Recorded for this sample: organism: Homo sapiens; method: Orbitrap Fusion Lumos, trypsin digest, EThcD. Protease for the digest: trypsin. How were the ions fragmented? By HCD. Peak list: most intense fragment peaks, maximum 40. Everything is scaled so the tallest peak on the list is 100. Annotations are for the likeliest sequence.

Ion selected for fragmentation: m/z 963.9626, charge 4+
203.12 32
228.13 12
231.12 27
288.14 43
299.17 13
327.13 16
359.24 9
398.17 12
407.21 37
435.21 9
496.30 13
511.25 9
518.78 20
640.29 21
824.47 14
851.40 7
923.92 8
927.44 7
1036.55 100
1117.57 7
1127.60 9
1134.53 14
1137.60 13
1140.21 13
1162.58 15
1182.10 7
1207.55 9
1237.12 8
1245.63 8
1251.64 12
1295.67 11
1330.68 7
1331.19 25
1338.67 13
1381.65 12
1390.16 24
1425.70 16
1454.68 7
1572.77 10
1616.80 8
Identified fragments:
- 203.12: a2
- 228.13: internal NI
- 231.12: b2
- 288.14: b3
- 327.13: internal PND
- 359.24: y3
- 398.17: internal PNDA
- 407.21: a4
- 435.21: b4
- 496.30: y4
- 511.25: internal PNDAL
- 518.78: y9 2+
- 640.29: internal PNDALE
- 824.47: y7
- 927.44: b9-H2O
- 1036.55: y9
- 1137.60: y10
- 1140.21: y31 3+
- 1251.64: y11
- 1338.67: y12
- 1381.65: y25-NH3 2+
- 1390.16: y25 2+
- 1425.70: y13
- 1454.68: y26 2+
- 1572.77: y14
Match: MVGFPNDALEPAQC(+57.02)HGDLSLQFSSNTPDTNIHALR - 90%
Mods: carbamidomethylation on C14 | Chemical formula: C165H254N48O55S2 | Monoisotopic mass: 3851.7996 Da | Explained intensity: 76% | Bond coverage: 14 of 34 | Neutral mass: 3851.821 Da